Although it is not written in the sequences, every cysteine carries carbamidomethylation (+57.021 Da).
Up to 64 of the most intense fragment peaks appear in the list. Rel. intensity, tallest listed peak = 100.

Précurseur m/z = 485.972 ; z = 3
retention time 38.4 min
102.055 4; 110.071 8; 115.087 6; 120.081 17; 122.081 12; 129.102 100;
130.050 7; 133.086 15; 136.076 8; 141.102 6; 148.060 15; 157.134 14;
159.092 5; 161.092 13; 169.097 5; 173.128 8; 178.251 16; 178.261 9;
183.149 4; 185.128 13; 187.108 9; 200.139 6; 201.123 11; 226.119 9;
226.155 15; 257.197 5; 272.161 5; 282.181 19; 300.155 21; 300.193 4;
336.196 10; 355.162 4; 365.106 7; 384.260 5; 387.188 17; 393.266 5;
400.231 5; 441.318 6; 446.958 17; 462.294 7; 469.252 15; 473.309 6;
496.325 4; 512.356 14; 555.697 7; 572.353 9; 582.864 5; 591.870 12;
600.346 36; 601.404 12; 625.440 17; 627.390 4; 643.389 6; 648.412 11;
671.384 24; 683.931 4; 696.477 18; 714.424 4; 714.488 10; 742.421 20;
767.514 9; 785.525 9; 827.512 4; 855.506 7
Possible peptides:
* RSGVSLAALKKALAA (very strong, 99%)
Molecular formula: C64H118N20O18; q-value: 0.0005; Cleavage: one end was not made by the enzyme
Fragment assignments:
102.055 4 unassigned; 110.071 8 unassigned; 115.087 6 unassigned; 120.081 17 unassigned; 122.081 12 unassigned; 129.102 100 unassigned;
130.050 7 unassigned; 133.086 15 unassigned; 136.076 8 unassigned; 141.102 6 unassigned; 148.060 15 unassigned; 157.134 14 unassigned;
159.092 5 unassigned; 161.092 13 y2; 169.097 5 unassigned; 173.128 8 unassigned; 178.251 16 unassigned; 178.261 9 unassigned;
183.149 4 unassigned; 185.128 13 unassigned; 187.108 9 unassigned; 200.139 6 unassigned; 201.123 11 unassigned; 226.119 9 unassigned;
226.155 15 unassigned; 257.197 5 unassigned; 272.161 5 internal SLA; 282.181 19 internal VSL-H2O; 300.155 21 unassigned; 300.193 4 internal VSL;
336.196 10 b7^2+; 355.162 4 unassigned; 365.106 7 unassigned; 384.260 5 internal AALK; 387.188 17 unassigned; 393.266 5 y8^2+;
400.231 5 b4; 441.318 6 internal ALKK; 446.958 17 unassigned; 462.294 7 unassigned; 469.252 15 b5-H2O; 473.309 6 y5;
496.325 4 unassigned; 512.356 14 unassigned; 555.697 7 unassigned; 572.353 9 a6; 582.864 5 b12-H2O^2+; 591.870 12 b12^2+;
600.346 36 b6; 601.404 12 y6; 625.440 17 unassigned; 627.390 4 unassigned; 643.389 6 a7; 648.412 11 b13^2+;
671.384 24 b7; 683.931 4 b14^2+; 696.477 18 unassigned; 714.424 4 a8; 714.488 10 y7; 742.421 20 b8;
767.514 9 unassigned; 785.525 9 y8; 827.512 4 a9; 855.506 7 b9

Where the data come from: Organism: Homo sapiens. Recorded for this sample: material: cell lysate affinity pull-down; extract: anti-HA pull-down. Enzyme: Glu-C. Run on Orbitrap Fusion Lumos, fragmented with HCD.